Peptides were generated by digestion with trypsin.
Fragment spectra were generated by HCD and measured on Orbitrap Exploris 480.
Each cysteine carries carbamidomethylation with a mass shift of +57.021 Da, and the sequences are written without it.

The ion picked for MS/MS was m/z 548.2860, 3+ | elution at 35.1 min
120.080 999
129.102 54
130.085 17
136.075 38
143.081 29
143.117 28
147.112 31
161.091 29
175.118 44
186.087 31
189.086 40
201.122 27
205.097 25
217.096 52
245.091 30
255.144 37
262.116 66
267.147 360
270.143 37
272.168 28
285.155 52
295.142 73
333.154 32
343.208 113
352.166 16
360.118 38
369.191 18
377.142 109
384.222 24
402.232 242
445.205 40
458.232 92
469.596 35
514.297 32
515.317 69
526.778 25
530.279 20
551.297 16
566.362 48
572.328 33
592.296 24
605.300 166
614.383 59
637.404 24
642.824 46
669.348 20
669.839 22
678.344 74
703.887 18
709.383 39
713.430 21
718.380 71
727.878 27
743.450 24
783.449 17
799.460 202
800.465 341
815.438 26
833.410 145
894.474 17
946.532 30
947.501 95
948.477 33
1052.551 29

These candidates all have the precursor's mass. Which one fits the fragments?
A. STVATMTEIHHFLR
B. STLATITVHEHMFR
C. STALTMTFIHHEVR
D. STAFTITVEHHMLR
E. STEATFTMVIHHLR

Select A (STVATMTEIHHFLR).

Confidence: very high, 99%
Annotation:
| m/z | ion |
|---|---|
| 120.080 | immonium F |
| 678.344 | y11++ |
| 642.824 | y10++ |
| 175.118 | y1 |
| 189.086 | b2 |
| 709.383 | y5 |
| 270.143 | b3-H2O |
| 572.328 | y4 |
| 1052.551 | y8 |
| 161.091 | a2 |
| 727.878 | y12++ |
| 526.778 | y8++ |
| 592.296 | y9++ |
| 669.839 | y11-NH3++ |
| 669.348 | y11-H2O++ |